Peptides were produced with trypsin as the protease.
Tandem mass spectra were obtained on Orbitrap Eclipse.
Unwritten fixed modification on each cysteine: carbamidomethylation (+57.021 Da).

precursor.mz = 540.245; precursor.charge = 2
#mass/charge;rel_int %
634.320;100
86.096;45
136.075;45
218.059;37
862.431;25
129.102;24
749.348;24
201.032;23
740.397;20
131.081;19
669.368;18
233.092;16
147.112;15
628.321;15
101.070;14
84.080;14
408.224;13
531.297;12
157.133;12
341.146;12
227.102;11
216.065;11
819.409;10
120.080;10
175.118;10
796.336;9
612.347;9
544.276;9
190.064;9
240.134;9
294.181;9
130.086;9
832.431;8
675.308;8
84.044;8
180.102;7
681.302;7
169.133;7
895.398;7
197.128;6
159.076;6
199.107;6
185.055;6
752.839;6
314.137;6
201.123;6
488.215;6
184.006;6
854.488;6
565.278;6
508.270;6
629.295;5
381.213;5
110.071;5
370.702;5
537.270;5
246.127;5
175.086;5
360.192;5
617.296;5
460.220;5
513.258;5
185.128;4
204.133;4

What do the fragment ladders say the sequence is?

Precursor: m/z 540.245; charge: 2+; neutral mass: 1078.475 Da.

y ions in order from the C-terminus, measured from water plus a proton (19.018):
y1 147.112: +128.094 = K
y2 294.181: +147.069 = F
y3 408.224: +114.043 = N
y4 537.270: +129.046 = E
y5 634.320: +97.050 = P
y6 749.348: +115.028 = D
y7 862.431: +113.083 = L/I
The whole peptide (MH+) lies 217.05 above the last y ion, matching a gap (could be C(+57.02) + G, in either order)

That gives {217.05}LDPENFK; these steps do not settle the rest. Read L as L or I.

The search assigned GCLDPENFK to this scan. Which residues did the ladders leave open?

GC(+57.02) accounts for the 217.05 gap (calc. 217.052).
Calculated mass 1078.475 Da; observed 1078.475 Da.

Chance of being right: 99%
Assigned peaks:
imm. E-H2O 84.04
imm. K-NH3 84.08
imm. L/I 86.10
imm. F 120.08
y1-H2O 129.10
y1-NH3 130.09
y1 147.11
a2 190.06
b2 218.06
y2 294.18
int PEN 341.15
y3 408.22
int PENF 488.22
y4 537.27
y5-NH3 617.30
y5 634.32
y6 749.35
y7 862.43